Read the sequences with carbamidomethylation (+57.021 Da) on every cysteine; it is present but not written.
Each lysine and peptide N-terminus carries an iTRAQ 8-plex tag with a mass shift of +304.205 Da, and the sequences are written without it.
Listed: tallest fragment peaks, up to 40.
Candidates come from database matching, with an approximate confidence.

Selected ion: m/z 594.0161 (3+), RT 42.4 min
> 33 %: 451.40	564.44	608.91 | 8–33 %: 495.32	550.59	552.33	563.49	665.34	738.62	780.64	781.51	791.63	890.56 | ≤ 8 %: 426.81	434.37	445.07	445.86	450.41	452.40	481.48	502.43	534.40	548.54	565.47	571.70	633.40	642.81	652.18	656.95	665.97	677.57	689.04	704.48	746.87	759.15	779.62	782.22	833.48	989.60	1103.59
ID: EQAAEGVNLIK (0.99)
Modified residues: only the fixed ones | Formula: C64[13C]14H134N20[15N]2O24 | Monoisotopic mass: 1779.0352 Da | Mass error: -4.9 ppm | Cleavages seen: 8 of 10 | Neutral mass: 1779.026 Da
Peak labels:
y1: 451.40
y1 13C: 452.40
b7++: 495.32
a2: 534.40
b8++: 552.33
y2: 564.44
b9++: 608.91
b3: 633.40
y3: 677.57
b4: 704.48
y4: 791.63
b5: 833.48
b6: 890.56
b7: 989.60
b8: 1103.59

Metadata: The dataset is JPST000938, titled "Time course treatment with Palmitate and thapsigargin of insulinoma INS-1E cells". The sample was prepared from Rattus rattus. The sample: material: INS-1E insulinoma cells; strain: INS-1E. The proteins had been digested by trypsin. For these measurements the instrument was LTQ Orbitrap Velos and fragmentation was done by CID. Fragment tolerance: 0.5 m/z.